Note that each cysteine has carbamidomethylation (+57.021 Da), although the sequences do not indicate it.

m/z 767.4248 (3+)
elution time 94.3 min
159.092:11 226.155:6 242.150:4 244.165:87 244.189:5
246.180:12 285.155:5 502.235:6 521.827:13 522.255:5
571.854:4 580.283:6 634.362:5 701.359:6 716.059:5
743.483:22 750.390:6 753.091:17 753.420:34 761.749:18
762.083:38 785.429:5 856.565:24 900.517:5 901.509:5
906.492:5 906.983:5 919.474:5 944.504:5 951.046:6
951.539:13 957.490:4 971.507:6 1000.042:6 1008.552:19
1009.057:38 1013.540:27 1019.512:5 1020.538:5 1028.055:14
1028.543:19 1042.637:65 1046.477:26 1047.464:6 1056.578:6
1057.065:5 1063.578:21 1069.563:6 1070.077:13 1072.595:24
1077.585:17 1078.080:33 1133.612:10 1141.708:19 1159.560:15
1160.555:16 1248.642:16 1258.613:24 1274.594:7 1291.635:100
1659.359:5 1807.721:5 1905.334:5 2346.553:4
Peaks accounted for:
y2	246.180
y6	743.483
y7	856.565
y8	1042.637
y8²⁺	521.827
y9	1141.708
y14²⁺	900.517
y15²⁺	951.046
y15³⁺	634.362
y16²⁺	1008.552
y17²⁺	1072.595
b2	285.155
b8	1046.477
b9	1159.560
b9²⁺	580.283
b10	1258.613
b14²⁺	906.983
b15²⁺	971.507
b16²⁺	1028.055
b17²⁺	1077.585
y16-NH3²⁺	1000.042
y17-H2O²⁺	1063.578
b16-NH3²⁺	1019.512
precursor-NH3³⁺	761.749
immonium W	159.092
precursor-NH3³⁺ isotope	762.083
y16²⁺ isotope	1009.057
b17²⁺ isotope	1078.080
b9 isotope	1160.555
Putative peptide: (+43.01)-LQDTCRTQLVWLVRELVK
ID confidence: 0.99
Modifications: carbamylation on the N-terminus
Formula: C101H170N30O29S
Explained intensity: 53%
Source protein: Integrator complex subunit 3 (INTS3, Q68E01)
Location: 137-154
Order not shown by the fragments: C5-Q8, V13-R14

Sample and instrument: Sample: Homo sapiens. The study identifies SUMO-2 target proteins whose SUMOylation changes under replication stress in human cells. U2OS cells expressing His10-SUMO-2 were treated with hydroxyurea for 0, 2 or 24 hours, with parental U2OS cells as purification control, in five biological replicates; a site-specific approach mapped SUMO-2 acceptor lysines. Peptides were produced with trypsin as the protease. Peptide fragmentation: HCD.